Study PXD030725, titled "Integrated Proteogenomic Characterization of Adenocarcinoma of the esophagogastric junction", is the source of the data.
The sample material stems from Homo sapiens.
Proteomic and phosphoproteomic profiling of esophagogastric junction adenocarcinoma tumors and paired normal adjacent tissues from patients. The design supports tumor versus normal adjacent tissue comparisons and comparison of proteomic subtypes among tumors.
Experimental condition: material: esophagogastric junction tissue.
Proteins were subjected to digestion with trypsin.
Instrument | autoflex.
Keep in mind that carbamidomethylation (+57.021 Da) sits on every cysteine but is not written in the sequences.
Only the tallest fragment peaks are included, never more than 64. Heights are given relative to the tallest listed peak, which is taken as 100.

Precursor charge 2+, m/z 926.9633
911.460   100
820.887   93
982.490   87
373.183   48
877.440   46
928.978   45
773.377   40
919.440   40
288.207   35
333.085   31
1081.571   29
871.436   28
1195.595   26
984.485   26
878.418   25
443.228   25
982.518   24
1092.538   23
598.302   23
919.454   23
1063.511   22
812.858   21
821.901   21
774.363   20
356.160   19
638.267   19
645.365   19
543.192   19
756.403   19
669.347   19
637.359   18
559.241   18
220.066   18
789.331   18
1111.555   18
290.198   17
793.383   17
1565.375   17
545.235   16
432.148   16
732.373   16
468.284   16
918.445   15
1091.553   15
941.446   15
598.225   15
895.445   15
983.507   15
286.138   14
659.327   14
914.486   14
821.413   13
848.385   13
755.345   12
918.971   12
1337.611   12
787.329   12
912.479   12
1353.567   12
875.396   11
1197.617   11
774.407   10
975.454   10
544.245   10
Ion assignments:
286.14	internal-GDL
288.21	y2
333.09	internal-CGD
545.24	b5
598.30	y10(2+)
645.37	y5
732.37	y13-17(2+)
755.35	b7-17
756.40	y6-18
774.36	b14-18(2+)
774.41	y6
820.89	y14(2+)
871.44	b8
877.44	y15(2+)
911.46	y7
918.45	p-17(2+)
982.49	y8
1081.57	y9
1195.60	y10
1337.61	b12
Putative peptide: VLCGDLNVAHEEIDLR
Confidence: 0.99
Chemical formula: C78H129N23O27S
Error: -1.5 ppm
Cleavages seen: 11 of 15
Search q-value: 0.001
Precursor neutral mass: 1851.912 Da
Termini: one end was not made by the enzyme
Residues whose order the peaks leave open: C3-D5, I13-D14, L15-R16